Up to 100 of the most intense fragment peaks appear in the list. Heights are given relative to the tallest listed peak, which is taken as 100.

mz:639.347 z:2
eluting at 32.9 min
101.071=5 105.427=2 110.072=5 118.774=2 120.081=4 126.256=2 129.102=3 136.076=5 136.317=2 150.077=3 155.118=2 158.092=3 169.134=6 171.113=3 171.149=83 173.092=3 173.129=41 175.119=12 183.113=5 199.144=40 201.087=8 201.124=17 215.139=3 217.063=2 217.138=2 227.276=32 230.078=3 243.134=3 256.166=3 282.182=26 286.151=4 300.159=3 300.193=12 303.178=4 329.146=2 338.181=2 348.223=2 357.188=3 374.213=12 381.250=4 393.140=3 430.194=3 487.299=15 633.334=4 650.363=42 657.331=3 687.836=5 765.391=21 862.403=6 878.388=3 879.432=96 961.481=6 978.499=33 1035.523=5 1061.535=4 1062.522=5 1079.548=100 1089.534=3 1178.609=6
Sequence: VVTVNDYLAQR (confidence 0.99)
Modifications: none
Molecular formula: C56H92N16O18
Theoretical neutral mass: 1276.6776 Da
Share of listed intensity explained: 84%
Backbone bonds with an ion: 10 of 10
Cleavage: one end was not made by the enzyme
Order not fixed by the main ion series: none
Assigned peaks: {"y1": 175.119, "y2": 303.178, "y3": 374.213, "y4": 487.299, "y5": 650.363, "y6": 765.391, "y7": 879.432, "y8": 978.499, "y9": 1079.548, "y10": 1178.609, "b2": 199.144, "b3": 300.193, "y1-NH3": 158.092, "y2-NH3": 286.151, "y3-NH3": 357.188, "y5-NH3": 633.334, "y7-NH3": 862.403, "y8-NH3": 961.481, "y9-H2O": 1061.535, "y9-NH3": 1062.522, "b3-H2O": 282.182, "b4-H2O": 381.250, "a2": 171.149, "VT-CO internal": 173.129, "VT-H2O internal": 183.113, "VT internal": 201.124, "ND internal": 230.078, "VND internal": 329.146, "NDY internal": 393.140, "TVND internal": 430.194, "immonium Q": 101.071, "immonium Y": 136.076}

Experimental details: Proteins were subjected to digestion with trypsin. The peptide ions were fragmented by HCD.